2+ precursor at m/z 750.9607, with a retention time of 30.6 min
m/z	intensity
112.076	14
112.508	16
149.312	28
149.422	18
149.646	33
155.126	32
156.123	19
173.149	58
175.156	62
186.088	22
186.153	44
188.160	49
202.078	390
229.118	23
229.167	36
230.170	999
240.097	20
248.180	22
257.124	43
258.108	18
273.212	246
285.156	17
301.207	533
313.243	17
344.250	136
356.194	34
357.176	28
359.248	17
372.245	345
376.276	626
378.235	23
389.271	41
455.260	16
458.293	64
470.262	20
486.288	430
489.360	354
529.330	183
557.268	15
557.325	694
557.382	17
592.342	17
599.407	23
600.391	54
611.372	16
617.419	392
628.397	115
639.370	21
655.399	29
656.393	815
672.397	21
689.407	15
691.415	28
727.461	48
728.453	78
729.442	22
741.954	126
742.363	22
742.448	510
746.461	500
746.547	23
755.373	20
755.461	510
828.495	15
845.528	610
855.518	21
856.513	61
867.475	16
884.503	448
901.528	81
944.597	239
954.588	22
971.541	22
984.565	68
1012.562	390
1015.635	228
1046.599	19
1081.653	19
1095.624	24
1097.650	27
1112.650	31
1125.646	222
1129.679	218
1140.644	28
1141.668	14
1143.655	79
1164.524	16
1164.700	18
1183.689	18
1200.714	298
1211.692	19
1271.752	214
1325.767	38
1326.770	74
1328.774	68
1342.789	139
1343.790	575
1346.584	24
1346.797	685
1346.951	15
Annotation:
376.276,y1+
489.360,y2+
617.419,y3+
746.461,y4+
845.528,y5+
944.597,y6+
1015.635,y7+
1129.679,y8+
1200.714,y9+
301.207,b1+
372.245,b2+
486.288,b3+
557.325,b4+
656.393,b5+
755.461,b6+
884.503,b7+
1012.562,b8+
1125.646,b9+
359.248,y1-NH3+
599.407,y3-H2O+
600.391,y3-NH3+
728.453,y4-H2O+
828.495,y5-NH3+
1112.650,y8-NH3+
1183.689,y9-NH3+
592.342,y9-NH3++
639.370,b5-NH3+
867.475,b7-NH3+
273.212,a1+
344.250,a2+
458.293,a3+
529.330,a4+
628.397,a5+
727.461,a6+
856.513,a7+
984.565,a8+
1097.650,a9+
741.954,precursor-H2O++
742.448,precursor-NH3++
186.088,internal AN
229.118,internal VE
240.097,internal EQ-H2O
257.124,internal ANA
258.108,internal EQ
285.156,internal NAV
356.194,internal ANAV
357.176,internal VEQ
470.262,internal VEQL
230.170,cleaved tag
Leading candidate: [TMT6plex]-AANAVVEQLK[TMT6plex], probability 99%
Modified residues: a TMT 6/10/11-plex tag on the N-terminus and a TMT 6/10/11-plex tag on K10
Monoisotopic mass: 1499.9077 Da
Explained intensity: 77%
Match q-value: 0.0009
Termini: one end was not made by the enzyme
Stretches of unproven order: none

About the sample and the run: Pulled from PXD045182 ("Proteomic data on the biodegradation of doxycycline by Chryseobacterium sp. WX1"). The sample originates from Chryseobacterium sp. P567. Sample details: strain: WX1; material: cells; time: 24 h; medium: doxycycline degradation medium. The peptides result from digestion with trypsin. How were the spectra acquired? On Orbitrap Exploris 480, using HCD.